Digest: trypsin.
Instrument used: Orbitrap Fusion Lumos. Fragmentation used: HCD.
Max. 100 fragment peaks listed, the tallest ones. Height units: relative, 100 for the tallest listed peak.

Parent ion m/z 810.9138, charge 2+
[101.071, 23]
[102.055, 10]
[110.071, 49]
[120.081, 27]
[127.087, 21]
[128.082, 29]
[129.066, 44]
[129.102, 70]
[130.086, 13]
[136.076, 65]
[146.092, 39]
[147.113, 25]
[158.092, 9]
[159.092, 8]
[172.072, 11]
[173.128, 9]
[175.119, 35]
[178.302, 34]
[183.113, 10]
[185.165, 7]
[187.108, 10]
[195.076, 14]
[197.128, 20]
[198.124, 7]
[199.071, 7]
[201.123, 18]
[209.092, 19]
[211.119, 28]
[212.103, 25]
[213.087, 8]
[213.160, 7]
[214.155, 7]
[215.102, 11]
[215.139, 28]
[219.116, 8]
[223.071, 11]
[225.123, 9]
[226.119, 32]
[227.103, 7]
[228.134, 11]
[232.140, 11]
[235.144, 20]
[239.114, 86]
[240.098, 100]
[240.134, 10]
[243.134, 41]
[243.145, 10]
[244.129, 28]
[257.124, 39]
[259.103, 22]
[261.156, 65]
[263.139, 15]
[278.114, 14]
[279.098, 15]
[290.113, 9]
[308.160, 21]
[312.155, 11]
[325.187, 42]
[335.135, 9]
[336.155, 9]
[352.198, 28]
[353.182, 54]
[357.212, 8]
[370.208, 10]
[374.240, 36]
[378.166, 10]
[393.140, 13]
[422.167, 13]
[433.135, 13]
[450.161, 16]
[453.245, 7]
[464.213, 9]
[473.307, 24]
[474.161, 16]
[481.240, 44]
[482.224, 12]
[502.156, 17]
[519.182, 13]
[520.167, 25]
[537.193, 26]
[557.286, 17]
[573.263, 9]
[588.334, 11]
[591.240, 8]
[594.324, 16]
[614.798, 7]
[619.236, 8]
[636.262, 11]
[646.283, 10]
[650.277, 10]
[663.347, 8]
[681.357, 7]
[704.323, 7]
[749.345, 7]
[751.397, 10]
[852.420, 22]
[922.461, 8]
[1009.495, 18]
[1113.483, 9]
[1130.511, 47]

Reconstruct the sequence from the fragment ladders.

Precursor neutral mass is 1619.813 Da (m/z 810.9138, charge state 2+).

Beginning at water plus a proton (19.018), read the y ions from the C-terminus:
y1 147.113: +128.095 = K
y2 261.156: +114.043 = N
y3 374.240: +113.084 = L/I
y4 473.307: +99.067 = V
y5 588.334: +115.027 = D
y6 751.397: +163.063 = Y
y8 922.461: +171.064 = perhaps G + N (order unknown)
y9 1009.495: +87.034 = S
MH+ - last y ion: 611.33 = an open gap

b series, reading in from the N-terminus, initial value a proton (1.007):
b2 257.124: +256.117 = perhaps Q + Q
b3 370.208: +113.084 = L/I

Joining the ladders at b 370.208 and y 1009.495: 242.12 = perhaps E + L/I, or K + N (order unknown)

So far the sequence reads [256.117 Da]L[242.12 Da]S[171.064 Da]YDVLNK, with masses in place of the unread parts. L = Leu or Ile.

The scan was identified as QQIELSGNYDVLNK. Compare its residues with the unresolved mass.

256.117: QQ, 256.117 by calculation
242.12: EL, 242.127 by calculation
171.064: GN, 171.064 by calculation
Its calculated mass is 1619.816 Da, and the precursor gives 1619.813.

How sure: near certain, 99%
Marked peaks: 101.07: a1; 102.06: immonium E; 129.10: y1-18; 130.09: y1-17; 136.08: immonium Y; 147.11: y1; 239.11: b2-18; 240.10: b2-17; 243.15: y2-18; 244.13: y2-17; 257.12: b2; 259.10: int. SGN; 261.16: y2; 335.14: int. GNY; 352.20: b3-18; 353.18: b3-17; 357.21: y3-17; 370.21: b3; 374.24: y3; 378.17: int. YDV; 393.14: int. NYD; 422.17: int. SGNY; 450.16: int. GNYD; 473.31: y4; 481.24: b4-18; 482.22: b4-17; 588.33: y5; 594.32: b5-18; 681.36: b6-18; 751.40: y6; 852.42: b8-18; 922.46: y8; 1009.50: y9; 1130.51: b10-18